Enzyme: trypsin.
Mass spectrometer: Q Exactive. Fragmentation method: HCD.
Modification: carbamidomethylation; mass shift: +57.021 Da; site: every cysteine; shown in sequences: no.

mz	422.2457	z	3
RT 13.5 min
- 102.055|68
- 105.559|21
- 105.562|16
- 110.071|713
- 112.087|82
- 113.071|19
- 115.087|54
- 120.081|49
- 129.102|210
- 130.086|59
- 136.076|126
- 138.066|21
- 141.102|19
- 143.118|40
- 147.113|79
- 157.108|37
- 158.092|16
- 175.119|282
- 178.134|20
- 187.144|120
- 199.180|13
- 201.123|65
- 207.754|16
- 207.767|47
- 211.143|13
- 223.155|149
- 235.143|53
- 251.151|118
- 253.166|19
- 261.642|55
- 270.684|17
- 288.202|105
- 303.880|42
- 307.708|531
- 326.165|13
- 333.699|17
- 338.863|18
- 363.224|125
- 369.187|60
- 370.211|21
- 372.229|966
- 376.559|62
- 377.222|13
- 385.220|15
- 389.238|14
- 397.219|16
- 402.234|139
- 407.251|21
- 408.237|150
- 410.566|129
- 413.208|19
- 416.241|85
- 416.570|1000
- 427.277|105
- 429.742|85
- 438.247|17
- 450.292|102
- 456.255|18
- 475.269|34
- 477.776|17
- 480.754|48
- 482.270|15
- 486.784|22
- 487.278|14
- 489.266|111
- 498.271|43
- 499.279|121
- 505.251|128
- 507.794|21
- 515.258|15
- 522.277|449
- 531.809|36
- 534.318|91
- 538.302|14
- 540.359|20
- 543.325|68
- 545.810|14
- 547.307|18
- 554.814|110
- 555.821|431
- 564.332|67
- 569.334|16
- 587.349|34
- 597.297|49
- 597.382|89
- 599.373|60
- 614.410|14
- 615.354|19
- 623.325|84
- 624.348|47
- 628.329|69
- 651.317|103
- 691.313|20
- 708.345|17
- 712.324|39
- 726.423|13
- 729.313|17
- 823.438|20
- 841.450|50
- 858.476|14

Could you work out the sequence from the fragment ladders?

The neutral mass is 1263.715 Da for the 3+ precursor at m/z 422.2457.

y ions: C-terminus first, starting mass water plus a proton (19.018):
y1 175.119: +156.101 = R
y2 288.202: +113.083 = L/I
y? 614.410: +326.208 = a gap of unknown composition
y? 858.476: +244.066 = a gap (could be D + E, in either order)
Whole peptide (MH+) minus the last y ion: 406.25 = a gap of unknown composition

The b series goes from the N-terminus, and its starting value is a proton (1.007):
b2 251.151: +250.144 = a gap (could be H + L/I, in either order)
b3 407.251: +156.100 = R
b4 522.277: +115.026 = D
b5 651.317: +129.040 = E
b6 708.345: +57.028 = G

Between the cleavages of b 708.345 and y 288.202, by the precursor mass: 269.18 = a gap (could be L/I + R, in either order)

Putting the steps together: <gap 250.144>RDEG<gap 269.18>LR. This is not a full sequence. L is written for L/I.

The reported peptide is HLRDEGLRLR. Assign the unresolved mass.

250.144: HL, 250.143 by calculation
269.18: LR, 269.185 by calculation
Its calculated mass is 1263.716 Da, and the precursor gives 1263.715.

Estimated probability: 99%
Annotation:
416.570,parent-NH3^3
372.229,y6^2
110.071,immonium H
307.708,y5^2
522.277,b4
555.821,y9-NH3^2
175.119,y1
223.155,a2
505.251,b4-NH3
363.224,y6-H2O^2
499.279,y8-NH3^2
251.151,b2
489.266,b8^2
288.202,y2
427.277,y3-NH3
651.317,b5
597.382,y5-NH3
416.241,parent-H2O^3
429.742,y7^2
623.325,a5
112.087,immonium R-NH3
102.055,immonium E
564.332,y9^2
376.559,y9^3
261.642,b4^2
841.450,y7-NH3
480.754,b8-NH3^2
157.108,y1-H2O
507.794,y8^2
407.251,b3
540.359,y4-NH3
691.313,b6-NH3
456.255,internal EGLR
338.863,y8^3
270.684,y4-NH3^2
708.345,b6
158.092,y1-NH3
385.220,internal LRD
389.238,b3-H2O
858.476,y7
545.810,b9^2
614.410,y5
726.423,y6-NH3
326.165,b5^2